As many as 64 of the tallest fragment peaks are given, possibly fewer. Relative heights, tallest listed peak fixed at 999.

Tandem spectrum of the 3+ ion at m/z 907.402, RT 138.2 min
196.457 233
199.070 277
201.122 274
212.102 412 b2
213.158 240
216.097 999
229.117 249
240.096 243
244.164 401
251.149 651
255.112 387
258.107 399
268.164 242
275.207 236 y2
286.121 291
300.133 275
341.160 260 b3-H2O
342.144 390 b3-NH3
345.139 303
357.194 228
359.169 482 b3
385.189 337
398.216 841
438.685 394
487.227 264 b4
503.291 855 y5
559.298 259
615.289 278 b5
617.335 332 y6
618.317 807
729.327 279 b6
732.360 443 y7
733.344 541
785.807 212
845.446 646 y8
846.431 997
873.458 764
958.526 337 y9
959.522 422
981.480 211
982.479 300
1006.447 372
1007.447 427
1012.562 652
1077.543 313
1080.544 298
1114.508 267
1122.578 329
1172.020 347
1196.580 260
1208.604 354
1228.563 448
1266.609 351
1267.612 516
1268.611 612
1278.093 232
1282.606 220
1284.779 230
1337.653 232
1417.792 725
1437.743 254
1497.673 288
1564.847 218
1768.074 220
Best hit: NPFQQNM[+15.9949]LSM[+15.9949]SEC[+57.0215]YILDNGGNKK
Reliability: 90%
Runners-up: none
Mods: oxidation on M7, oxidation on M10 and carbamidomethylation on C13
Backbone bonds with an ion: 11 of 22
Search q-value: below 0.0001
Protein match: Scinderin like a (scinla, A0A671V506)
Position in protein: 262-284
Taxon: Sparus aurata
Measured neutral mass: 2719.184 Da
Order not shown by the fragments: N1-P2, M7-Y14, G19-N21

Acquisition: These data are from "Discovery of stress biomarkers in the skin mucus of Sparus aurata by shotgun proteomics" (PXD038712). Sample from Sparus aurata. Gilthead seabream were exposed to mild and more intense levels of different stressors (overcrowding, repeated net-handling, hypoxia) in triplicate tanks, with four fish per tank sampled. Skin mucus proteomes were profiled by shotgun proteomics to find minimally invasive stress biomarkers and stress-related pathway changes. Protease: trypsin. Acquisition instrument: Q Exactive.